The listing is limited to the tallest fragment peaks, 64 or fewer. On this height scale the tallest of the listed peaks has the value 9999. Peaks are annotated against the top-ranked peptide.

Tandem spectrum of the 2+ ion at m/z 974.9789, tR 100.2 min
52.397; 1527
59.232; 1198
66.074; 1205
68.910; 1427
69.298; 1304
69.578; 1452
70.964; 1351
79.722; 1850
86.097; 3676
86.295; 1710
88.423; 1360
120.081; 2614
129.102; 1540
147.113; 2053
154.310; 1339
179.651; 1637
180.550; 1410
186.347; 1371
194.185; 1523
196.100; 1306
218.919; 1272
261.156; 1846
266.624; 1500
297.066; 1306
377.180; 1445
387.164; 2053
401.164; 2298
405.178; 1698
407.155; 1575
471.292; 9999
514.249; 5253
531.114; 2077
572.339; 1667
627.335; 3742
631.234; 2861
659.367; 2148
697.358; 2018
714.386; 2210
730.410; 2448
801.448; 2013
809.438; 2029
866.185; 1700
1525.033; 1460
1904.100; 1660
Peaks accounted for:
ion	m/z
y4	471.292
immonium L/I	86.097
b6-H2O	631.234
immonium F	120.081
y7	730.410
y6	659.367
y1	147.113
b4-H2O	387.164
y8	801.448
y2	261.156
b4	405.178
y5	572.339
y1-H2O	129.102
a4	377.180
Best candidate: EAGFEDVESIAAASTPINK (90%)
Mass error: +0.4 ppm | Cleavages seen: 8 of 18 | From protein: Poly(A) RNA polymerase mitochondrial-like central palm domain-containing protein (CNAG_01157, J9VL70) | Position in protein: 170-188 | Protein's organism: Cryptococcus neoformans

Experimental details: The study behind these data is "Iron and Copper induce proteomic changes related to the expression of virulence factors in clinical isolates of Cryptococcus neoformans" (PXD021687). The sample material stems from Cryptococcus neoformans VNI. The sample: strain: clinical isolate 2807 (VNI); material: cytoplasmic protein extract of yeast cells; medium: minimal medium. The peptides come from proteins digested with trypsin. The mass spectrometer used for acquisition was Q Exactive HF.